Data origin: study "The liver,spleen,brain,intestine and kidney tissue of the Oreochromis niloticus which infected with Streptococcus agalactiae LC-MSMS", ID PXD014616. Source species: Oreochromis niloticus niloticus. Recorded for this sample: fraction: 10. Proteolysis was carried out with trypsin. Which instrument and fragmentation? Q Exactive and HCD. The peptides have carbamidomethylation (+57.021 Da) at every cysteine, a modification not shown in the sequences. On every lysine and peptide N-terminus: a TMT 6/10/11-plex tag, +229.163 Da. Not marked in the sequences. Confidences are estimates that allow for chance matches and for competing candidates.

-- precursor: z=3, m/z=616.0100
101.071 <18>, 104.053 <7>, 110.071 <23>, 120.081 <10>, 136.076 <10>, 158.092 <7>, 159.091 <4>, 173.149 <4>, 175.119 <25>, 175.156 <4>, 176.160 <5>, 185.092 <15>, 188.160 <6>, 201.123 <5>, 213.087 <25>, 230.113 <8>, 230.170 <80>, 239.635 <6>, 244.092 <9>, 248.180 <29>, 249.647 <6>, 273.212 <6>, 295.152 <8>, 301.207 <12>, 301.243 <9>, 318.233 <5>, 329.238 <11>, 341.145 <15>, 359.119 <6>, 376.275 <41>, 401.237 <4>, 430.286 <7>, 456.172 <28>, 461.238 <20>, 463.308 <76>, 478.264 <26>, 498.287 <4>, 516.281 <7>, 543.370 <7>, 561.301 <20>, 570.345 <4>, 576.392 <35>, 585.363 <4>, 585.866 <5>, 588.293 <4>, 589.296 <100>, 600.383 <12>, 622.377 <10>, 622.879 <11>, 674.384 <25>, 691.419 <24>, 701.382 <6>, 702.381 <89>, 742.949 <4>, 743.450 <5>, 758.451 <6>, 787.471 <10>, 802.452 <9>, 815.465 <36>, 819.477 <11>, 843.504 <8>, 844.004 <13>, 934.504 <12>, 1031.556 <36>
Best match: ACQLIPDQDLSK
Confidence in the match: firm
Chemical formula: C74[13C]8H138N18[15N]2O25S; Calculated monoisotopic mass: 1845.0072 Da; Share of listed intensity explained: 71%; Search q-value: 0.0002; Protein: Prosaposin (PSAP, I3JUC5); Residues the ladder does not order: none
Peaks accounted for:
101.071 <18> "immonium Q", 104.053 <7> "unknown", 110.071 <23> "unknown", 120.081 <10> "unknown", 136.076 <10> "unknown", 158.092 <7> "unknown", 159.091 <4> "unknown", 173.149 <4> "unknown", 175.119 <25> "unknown", 175.156 <4> "unknown", 176.160 <5> "unknown", 185.092 <15> "PD-CO internal", 188.160 <6> "unknown", 201.123 <5> "LS internal", 213.087 <25> "PD internal", 230.113 <8> "unknown", 230.170 <80> "cleaved tag", 239.635 <6> "unknown", 244.092 <9> "DQ internal", 248.180 <29> "unknown", 249.647 <6> "unknown", 273.212 <6> "a_1", 295.152 <8> "unknown", 301.207 <12> "b_1", 301.243 <9> "unknown", 318.233 <5> "unknown", 329.238 <11> "unknown", 341.145 <15> "PDQ internal", 359.119 <6> "DQD internal", 376.275 <41> "y_1", 401.237 <4> "y_5-H2O 2+", 430.286 <7> "unknown", 456.172 <28> "PDQD internal", 461.238 <20> "b_2", 463.308 <76> "y_2", 478.264 <26> "unknown", 498.287 <4> "unknown", 516.281 <7> "y_7 2+", 543.370 <7> "unknown", 561.301 <20> "a_3", 570.345 <4> "unknown", 576.392 <35> "y_3", 585.363 <4> "unknown", 585.866 <5> "unknown", 588.293 <4> "unknown", 589.296 <100> "b_3", 600.383 <12> "unknown", 622.377 <10> "unknown", 622.879 <11> "unknown", 674.384 <25> "a_4", 691.419 <24> "y_4", 701.382 <6> "unknown", 702.381 <89> "b_4", 742.949 <4> "unknown", 743.450 <5> "unknown", 758.451 <6> "unknown", 787.471 <10> "a_5", 802.452 <9> "y_5-NH3", 815.465 <36> "b_5", 819.477 <11> "y_5", 843.504 <8> "unknown", 844.004 <13> "unknown", 934.504 <12> "y_6", 1031.556 <36> "y_7"